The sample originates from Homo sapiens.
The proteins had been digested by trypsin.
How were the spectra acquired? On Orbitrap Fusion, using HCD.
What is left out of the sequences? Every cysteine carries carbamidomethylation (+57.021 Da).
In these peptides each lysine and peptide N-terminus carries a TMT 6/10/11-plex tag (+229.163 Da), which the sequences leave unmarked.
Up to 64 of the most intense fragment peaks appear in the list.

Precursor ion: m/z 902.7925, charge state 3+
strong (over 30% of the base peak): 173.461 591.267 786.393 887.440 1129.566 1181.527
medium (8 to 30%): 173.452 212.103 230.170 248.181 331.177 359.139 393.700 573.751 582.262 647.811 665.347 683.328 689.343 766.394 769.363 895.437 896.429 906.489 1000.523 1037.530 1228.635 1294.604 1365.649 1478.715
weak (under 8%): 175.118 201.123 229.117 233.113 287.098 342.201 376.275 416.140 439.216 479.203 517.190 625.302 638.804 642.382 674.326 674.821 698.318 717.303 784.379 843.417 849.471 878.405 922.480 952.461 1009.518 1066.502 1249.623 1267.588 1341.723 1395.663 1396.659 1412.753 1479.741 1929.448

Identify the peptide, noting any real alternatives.
1. YNSATEGNDIALVEITPPISCGR	very high

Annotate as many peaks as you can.
y1+ (175.118), y4+ (479.203), y6+ (689.343), y7+ (786.393), y7++ (393.700), y8+ (887.440), y9+ (1000.523), y10+ (1129.566), y11+ (1228.635), y12+ (1341.723), y13+ (1412.753), b4+ (665.347), b5+ (766.394), b6+ (895.437), b7+ (952.461), b8+ (1066.502), b9+ (1181.527), b10+ (1294.604), b11+ (1365.649), y7-NH3+ (769.363), b6-NH3+ (878.405), int. IS (201.123), int. DI (229.117), int. GND (287.098), int. LVE (342.201), int. EGND (416.140), whole tag (230.170)